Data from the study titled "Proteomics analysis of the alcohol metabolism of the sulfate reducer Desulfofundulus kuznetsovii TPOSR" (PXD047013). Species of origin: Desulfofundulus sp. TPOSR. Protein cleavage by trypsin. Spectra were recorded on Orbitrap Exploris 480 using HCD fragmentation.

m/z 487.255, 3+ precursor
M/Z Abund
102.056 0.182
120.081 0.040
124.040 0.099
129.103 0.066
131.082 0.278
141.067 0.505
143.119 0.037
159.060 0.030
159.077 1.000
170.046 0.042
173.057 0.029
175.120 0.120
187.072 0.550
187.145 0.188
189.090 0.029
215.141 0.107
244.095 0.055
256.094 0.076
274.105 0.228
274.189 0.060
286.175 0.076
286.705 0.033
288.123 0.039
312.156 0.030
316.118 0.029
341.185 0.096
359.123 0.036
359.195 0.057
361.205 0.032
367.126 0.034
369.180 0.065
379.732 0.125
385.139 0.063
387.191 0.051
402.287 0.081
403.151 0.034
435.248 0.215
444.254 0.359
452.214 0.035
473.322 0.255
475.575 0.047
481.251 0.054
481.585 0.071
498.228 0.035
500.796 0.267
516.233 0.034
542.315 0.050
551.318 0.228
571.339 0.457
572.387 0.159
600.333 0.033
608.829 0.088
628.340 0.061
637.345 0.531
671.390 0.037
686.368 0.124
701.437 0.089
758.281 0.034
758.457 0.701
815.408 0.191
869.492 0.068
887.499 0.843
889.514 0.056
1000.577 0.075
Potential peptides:
  GEGDTIEGEVAKVR, very strong
Molecular formula: C60H102N18O24 | Intensity explained: 72% | Cleavages seen: 12 of 13 | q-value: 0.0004 | Protein: Phosphomethylpyrimidine synthase (SAMN02745219_03344, A0A1M6M6L5) | Location: 72-85 | Measured neutral mass: 1458.743 Da | Termini: one end was not made by the enzyme
Peak annotations:
  102.056 Imm-E
  159.077 a2
  173.057 internal GD
  175.120 y1
  187.072 b2
  187.145 internal TI-CO
  215.141 internal TI
  244.095 b3
  256.094 internal GDT-H2O
  274.105 internal GDT
  274.189 y2
  316.118 internal EGE
  359.123 b4
  379.732 y7 2+
  387.191 internal GDTI
  402.287 y3
  403.151 internal EGDT
  435.248 y8-H2O 2+
  444.254 y8 2+
  473.322 y4
  481.251 prec-H2O 3+
  481.585 prec-H2O 3+ 13C
  500.796 y9 2+
  542.315 y10-H2O 2+
  551.318 y10 2+
  572.387 y5
  608.829 y11 2+
  628.340 y12-H2O 2+
  637.345 y12 2+
  701.437 y6
  758.457 y7
  869.492 y8-H2O
  887.499 y8
  1000.577 y9